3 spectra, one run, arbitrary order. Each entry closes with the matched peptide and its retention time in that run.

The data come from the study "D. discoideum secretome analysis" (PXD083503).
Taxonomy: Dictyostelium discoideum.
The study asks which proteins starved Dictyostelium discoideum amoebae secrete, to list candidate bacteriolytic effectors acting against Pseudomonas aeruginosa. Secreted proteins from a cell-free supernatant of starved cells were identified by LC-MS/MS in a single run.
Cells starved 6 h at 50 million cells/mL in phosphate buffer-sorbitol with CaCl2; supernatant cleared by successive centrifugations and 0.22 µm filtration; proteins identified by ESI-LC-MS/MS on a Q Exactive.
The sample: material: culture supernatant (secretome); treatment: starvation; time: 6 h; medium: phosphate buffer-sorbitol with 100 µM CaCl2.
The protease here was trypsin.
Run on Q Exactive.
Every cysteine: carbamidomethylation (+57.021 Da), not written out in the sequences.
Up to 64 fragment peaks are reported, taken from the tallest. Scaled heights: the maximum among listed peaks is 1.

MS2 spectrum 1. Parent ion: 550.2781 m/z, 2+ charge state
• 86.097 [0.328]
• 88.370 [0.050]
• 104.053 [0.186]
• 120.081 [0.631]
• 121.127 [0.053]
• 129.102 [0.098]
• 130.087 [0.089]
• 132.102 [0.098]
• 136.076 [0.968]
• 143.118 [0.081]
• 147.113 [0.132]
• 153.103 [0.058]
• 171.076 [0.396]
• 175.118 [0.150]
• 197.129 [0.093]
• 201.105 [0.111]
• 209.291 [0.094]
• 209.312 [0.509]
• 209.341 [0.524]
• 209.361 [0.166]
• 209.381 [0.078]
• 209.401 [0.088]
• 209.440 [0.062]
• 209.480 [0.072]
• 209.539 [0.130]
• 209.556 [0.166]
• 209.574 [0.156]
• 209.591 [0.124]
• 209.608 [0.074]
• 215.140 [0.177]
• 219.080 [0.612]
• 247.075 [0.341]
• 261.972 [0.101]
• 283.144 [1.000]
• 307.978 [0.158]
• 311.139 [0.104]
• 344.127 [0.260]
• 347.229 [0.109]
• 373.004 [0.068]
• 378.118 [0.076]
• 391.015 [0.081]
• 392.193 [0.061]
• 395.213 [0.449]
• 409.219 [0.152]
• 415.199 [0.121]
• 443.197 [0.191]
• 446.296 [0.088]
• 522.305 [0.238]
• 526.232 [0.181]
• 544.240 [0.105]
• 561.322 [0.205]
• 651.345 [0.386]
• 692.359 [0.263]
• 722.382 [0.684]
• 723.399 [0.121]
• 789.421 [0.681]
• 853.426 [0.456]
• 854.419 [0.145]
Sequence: YFPMDVTVK
Confidence: confident, 99%
Runners-up: none found
Annotated peaks: 147.113 is y(1) +K; 347.229 is y(3) +TV; 446.296 is y(4) +V; 561.322 is y(5) +D; 692.359 is y(6) +M; 789.421 is y(7) +P; 395.213 is y(7)++; 311.139 is b(2) +YF; 129.102 is y(1)-H2O; 130.087 is y(1)-NH3; 215.140 is y(4)-NH3++; 283.144 is a(2); 344.127 is int(PMD); 443.197 is int(PMDV); 544.240 is int(PMDVT); 104.053 is M immonium; 120.081 is F immonium; 136.076 is Y immonium
Likely interfering peptide: DMMAEIYAR, charge 2, m/z 550.25; its peaks: 175.118 is y(1); 247.075 is b(2); 378.118 is b(3); 409.219 is y(3); 522.305 is y(4); 651.345 is y(5); 722.382 is y(6); 853.426 is y(7)
RT (min): 42.3

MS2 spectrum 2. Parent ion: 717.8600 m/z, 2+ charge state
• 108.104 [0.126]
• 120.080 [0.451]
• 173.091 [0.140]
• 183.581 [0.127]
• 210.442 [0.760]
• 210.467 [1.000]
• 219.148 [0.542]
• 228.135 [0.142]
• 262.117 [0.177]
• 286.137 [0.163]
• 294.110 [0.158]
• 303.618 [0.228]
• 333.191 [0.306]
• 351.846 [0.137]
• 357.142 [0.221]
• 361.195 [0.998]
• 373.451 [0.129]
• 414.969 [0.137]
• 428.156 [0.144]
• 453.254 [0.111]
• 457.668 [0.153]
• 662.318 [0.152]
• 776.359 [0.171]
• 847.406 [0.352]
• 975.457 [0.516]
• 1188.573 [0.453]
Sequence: VFGGVQANSVDWR
Confidence: confident, 99%
Runners-up: none found
Annotated peaks: 361.195 is y(2) +WR; 662.318 is y(5) +SVD; 776.359 is y(6) +N; 847.406 is y(7) +A; 975.457 is y(8) +Q; 1188.573 is y(11) +GGV; 219.148 is a(2); 262.117 is int(FGG); 120.080 is F immonium
RT (min): 39.2

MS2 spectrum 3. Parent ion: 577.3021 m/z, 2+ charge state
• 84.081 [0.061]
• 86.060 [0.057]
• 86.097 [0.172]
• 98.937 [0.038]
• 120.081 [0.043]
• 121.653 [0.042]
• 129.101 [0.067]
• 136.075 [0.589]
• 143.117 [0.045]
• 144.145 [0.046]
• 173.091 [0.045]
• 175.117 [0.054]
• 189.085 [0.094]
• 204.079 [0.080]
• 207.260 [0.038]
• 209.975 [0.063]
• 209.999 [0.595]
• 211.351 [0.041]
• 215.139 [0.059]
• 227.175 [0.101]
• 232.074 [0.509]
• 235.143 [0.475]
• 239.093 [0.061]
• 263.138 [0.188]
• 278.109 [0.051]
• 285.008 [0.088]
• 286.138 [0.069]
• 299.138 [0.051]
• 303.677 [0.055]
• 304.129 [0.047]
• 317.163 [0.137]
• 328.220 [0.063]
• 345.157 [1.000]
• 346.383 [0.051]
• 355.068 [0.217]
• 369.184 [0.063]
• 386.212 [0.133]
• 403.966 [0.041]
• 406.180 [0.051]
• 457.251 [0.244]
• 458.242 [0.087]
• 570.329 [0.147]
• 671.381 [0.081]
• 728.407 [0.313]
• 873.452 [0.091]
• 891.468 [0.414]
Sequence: VYYGTIAPNR
Confidence: confident, 99%
Runners-up: none found
Annotated peaks: 175.117 is y(1) +R; 386.212 is y(3) +PN; 457.251 is y(4) +A; 570.329 is y(5) +I; 671.381 is y(6) +T; 728.407 is y(7) +G; 891.468 is y(8) +Y; 263.138 is b(2) +VY; 369.184 is y(3)-NH3; 873.452 is y(8)-H2O; 235.143 is a(2); 215.139 is int(TI); 86.097 is L/I immonium; 136.075 is Y immonium
RT (min): 30.0